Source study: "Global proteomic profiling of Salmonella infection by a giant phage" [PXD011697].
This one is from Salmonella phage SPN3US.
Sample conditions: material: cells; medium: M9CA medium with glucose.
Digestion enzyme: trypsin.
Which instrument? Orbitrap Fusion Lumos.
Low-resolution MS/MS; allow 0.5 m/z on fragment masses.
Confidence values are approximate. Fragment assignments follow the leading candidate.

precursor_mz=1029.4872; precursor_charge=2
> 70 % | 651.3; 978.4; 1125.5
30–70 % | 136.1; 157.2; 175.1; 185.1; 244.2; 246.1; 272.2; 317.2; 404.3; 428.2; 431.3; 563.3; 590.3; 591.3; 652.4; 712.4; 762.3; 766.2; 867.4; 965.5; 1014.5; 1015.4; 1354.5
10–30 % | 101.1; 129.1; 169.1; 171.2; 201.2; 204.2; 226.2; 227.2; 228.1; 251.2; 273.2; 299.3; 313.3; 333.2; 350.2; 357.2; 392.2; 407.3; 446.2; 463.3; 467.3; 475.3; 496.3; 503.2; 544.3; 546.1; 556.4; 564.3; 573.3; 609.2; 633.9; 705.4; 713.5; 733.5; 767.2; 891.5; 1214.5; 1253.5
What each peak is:
- 175.1: y(1) +R
- 246.1: y(2) +A
- 317.2: y(3) +A
- 404.3: y(4) +S
- 503.2: y(5) +V
- 590.3: y(6) +S
- 705.4: y(7) +D
- 762.3: y(8) +G
- 891.5: y(9) +E
- 446.2: y(9)²⁺
- 978.4: y(10) +S
- 1125.5: y(11) +F
- 1253.5: y(12) +Q
- 1354.5: y(13) +T
- 185.1: b(2) +AL
- 313.3: b(3) +Q
- 428.2: b(4) +D
- 228.1: y(2)-H2O
- 157.2: a(2)
- 563.3: y(11)²⁺ or a(5)
- 573.3: y(6)-NH3 or b(5)-H2O
- 136.1: imm. Y
Interpretation: ALQDYLTQFSEGDSVSAAR (99%)
Formula: C88H136N24O33
Monoisotopic mass: 2056.9702 Da
Error: -5.0 ppm
Matched intensity: 42%